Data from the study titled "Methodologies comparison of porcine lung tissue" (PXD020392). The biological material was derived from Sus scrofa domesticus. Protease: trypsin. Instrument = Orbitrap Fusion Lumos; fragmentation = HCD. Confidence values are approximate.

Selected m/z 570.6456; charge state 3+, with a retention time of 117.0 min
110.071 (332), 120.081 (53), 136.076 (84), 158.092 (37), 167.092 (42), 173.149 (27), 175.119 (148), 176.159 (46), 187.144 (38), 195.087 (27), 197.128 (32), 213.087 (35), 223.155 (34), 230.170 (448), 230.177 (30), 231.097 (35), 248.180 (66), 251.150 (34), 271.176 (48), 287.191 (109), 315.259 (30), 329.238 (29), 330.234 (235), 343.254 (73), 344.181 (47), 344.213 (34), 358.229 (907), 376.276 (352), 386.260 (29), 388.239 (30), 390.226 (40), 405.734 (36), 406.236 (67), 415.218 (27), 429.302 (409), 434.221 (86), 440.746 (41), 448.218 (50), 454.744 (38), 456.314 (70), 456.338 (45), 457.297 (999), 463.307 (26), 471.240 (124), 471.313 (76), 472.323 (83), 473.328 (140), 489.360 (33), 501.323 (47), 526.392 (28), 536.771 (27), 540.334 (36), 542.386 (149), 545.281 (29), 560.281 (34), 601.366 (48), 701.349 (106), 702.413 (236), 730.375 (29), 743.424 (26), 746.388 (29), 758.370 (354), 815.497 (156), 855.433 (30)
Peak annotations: 358.23 = b(1), 230.17 = tag ion, 758.37 = b(5), 110.07 = immonium H, 702.41 = y(6), 330.23 = a(1), 815.50 = y(7), 175.12 = y(1), 701.35 = b(4), 472.32 = y(4), 448.22 = b(6)++, 271.18 = y(2)-NH3, 601.37 = y(5), 344.18 = internal-LTE, 158.09 = y(1)-NH3, 730.38 = a(5), 415.22 = internal-TELA
Peptide call: (tmt)-QPDMGHLTELALR - 0.99
Modifications: a TMT 6/10/11-plex tag on the N-terminus | Share of listed intensity explained: 46% | Backbone bonds with an ion: 8 of 12 | Precursor neutral mass: 1708.915 Da | Order not fixed by the main ion series: P2-M4, L10-L12